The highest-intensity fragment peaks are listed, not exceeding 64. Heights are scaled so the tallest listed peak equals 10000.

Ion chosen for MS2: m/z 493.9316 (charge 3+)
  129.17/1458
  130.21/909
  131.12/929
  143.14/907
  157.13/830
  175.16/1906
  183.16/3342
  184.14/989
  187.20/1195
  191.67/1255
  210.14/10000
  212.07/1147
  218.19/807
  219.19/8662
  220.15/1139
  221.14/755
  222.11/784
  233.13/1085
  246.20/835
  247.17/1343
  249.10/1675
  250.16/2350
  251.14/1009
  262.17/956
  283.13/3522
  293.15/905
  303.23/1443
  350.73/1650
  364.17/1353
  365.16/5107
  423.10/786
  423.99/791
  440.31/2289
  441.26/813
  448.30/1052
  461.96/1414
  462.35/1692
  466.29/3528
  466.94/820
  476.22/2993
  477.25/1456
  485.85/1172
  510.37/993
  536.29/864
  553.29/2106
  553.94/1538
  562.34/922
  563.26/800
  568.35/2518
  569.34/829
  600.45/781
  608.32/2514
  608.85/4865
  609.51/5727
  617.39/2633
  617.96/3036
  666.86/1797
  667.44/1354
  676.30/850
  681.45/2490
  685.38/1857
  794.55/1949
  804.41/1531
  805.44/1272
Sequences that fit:
  FVQSSHLIQHQR: very strong
Molecular formula: C65H102N22O18; Theoretical neutral mass: 1478.7742 Da; Error: -0.9 ppm; Matched intensity: 30%; Backbone bonds with an ion: 11 of 11; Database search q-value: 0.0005; Source protein: Zinc finger protein 7 (Zfp7, Q3TFZ4); Position in protein: 477-488; Neutral mass: 1478.773 Da
Labelled peaks: 157.13 = y1-H2O+, 175.16 = y1+, 219.19 = a2+, 247.17 = b2+, 303.23 = y2+, 440.31 = y3+, 441.26 = y3+ isotope, 462.35 = b4+, 466.29 = y7++, 553.29 = y9++, 568.35 = y4+, 569.34 = y4+ isotope, 617.39 = y10++, 666.86 = y11++, 681.45 = y5+, 794.55 = y6+

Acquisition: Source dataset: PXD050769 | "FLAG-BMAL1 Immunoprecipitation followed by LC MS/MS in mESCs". Organism of origin: Mus musculus. Recorded for this sample: strain: embryonic stem cells; material: nuclear extract; genotype: FLAG-BMAL1 expressing; treatment: anti-FLAG immunoprecipitation; extract: anti-FLAG pull-down, on-bead tryptic digest. Digestion protease: trypsin. How were the spectra acquired? On LTQ Orbitrap, using HCD. The fragment scans are low resolution (about ±0.5 m/z).